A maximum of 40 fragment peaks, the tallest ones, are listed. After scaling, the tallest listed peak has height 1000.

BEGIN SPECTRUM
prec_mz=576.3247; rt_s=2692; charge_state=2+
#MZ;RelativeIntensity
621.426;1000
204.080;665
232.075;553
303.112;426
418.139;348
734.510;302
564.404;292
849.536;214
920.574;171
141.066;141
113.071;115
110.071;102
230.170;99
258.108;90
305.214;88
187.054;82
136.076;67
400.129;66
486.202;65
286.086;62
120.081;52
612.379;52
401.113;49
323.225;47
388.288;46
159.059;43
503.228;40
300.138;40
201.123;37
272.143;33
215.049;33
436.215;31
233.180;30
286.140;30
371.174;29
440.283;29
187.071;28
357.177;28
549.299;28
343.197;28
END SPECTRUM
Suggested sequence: C(+57.02)AADLGLK(+304.21)
ID confidence: confident, 99%
Competing matches: -
PTMs: carbamidomethylation on C1 and a TMTpro tag on K8 | Chemical formula: C43[13C]7H87N11[15N]2O15S | Precursor error: +0.7 ppm | Intensity explained: 76% | Cleavages seen: 5 of 7 | Order not fixed by the main ion series: C1-A2, L7-K8
Annotated peaks:
* 621.426 = y(3)+
* 204.080 = a(2)+
* 232.075 = b(2)+
* 303.112 = b(3)+
* 418.139 = b(4)+
* 734.510 = y(4)+
* 564.404 = y(2)+
* 849.536 = y(5)+
* 920.574 = y(6)+
* 258.108 = internal AAD
* 305.214 = intact tag
* 400.129 = b(4)-H2O+
* 286.140 = internal DLG
* 187.071 = internal AD
* 357.177 = internal ADLG

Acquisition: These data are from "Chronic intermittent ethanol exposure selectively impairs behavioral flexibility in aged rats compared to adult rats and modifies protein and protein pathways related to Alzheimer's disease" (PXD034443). Sample origin: Rattus norvegicus. The peptides result from digestion with trypsin. Tandem mass spectra were obtained on Q Exactive HF.